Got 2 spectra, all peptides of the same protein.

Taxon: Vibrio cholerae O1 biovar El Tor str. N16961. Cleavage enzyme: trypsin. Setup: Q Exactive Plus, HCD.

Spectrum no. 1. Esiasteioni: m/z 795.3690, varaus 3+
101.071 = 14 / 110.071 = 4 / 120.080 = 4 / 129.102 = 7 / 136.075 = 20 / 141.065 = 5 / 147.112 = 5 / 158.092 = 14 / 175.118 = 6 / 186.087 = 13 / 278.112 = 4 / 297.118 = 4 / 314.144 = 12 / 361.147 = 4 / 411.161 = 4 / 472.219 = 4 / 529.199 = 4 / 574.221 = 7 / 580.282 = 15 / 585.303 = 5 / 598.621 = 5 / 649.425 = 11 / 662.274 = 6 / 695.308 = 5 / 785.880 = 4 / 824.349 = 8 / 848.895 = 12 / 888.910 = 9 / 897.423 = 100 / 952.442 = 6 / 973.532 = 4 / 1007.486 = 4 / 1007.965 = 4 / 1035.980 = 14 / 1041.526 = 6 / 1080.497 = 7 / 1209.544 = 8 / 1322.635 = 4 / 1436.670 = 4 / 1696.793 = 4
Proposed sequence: NAQGGYPPYNIEQKEDNQYR
P(correct): 0.99
Matched peaks:
101.071: immonium Q
136.075: immonium Y
158.092: a2
175.118: y1
186.087: b2
278.112: internal YN
297.118: b3-NH3
314.144: b3
411.161: b5-NH3
472.219: internal PPYN
574.221: b6-NH3
580.282: y4
585.303: internal PPYNI
695.308: y5
824.349: y6
848.895: y13^2+
888.910: y14-NH3^2+
897.423: y14^2+
952.442: y7
1035.980: y17^2+
1080.497: y8
1209.544: y9
1322.635: y10
1436.670: y11
1696.793: y13

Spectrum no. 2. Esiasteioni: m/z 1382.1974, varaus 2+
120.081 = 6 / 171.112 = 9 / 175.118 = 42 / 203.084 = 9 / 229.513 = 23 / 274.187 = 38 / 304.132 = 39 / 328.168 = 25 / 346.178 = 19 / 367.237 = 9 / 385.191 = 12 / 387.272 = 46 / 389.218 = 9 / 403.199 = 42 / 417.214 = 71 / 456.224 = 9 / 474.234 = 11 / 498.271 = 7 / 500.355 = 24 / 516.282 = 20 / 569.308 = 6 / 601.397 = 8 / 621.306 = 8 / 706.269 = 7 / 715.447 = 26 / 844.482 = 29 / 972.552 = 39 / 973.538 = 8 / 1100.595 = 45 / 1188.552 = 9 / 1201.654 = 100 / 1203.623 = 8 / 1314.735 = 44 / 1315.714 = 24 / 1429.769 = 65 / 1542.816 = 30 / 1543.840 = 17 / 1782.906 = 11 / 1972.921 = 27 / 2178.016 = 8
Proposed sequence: ITMAVAGFGDEEIDITQQENTLIVR
P(correct): 0.99
Matched peaks:
120.081: immonium F
171.112: internal AV
175.118: y1
203.084: internal MA
274.187: y2
304.132: internal TMA
328.168: b3-H2O
346.178: b3
387.272: y3
389.218: a4
403.199: internal TMAV
417.214: b4
498.271: b5-H2O
500.355: y4
516.282: b5
569.308: b6-H2O
601.397: y5
715.447: y6
844.482: y7
972.552: y8
1100.595: y9
1201.654: y10
1314.735: y11
1429.769: y12
1782.906: y15-H2O

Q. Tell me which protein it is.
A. 16 kDa heat shock protein A (VC_0018, Q9KVX0).

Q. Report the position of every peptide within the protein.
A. NAQGGYPPYNIEQKEDNQYR (30-49), ITMAVAGFGDEEIDITQQENTLIVR (50-74).

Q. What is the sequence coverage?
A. Of the 145 residues in the protein, the peptides cover 45, or 31%.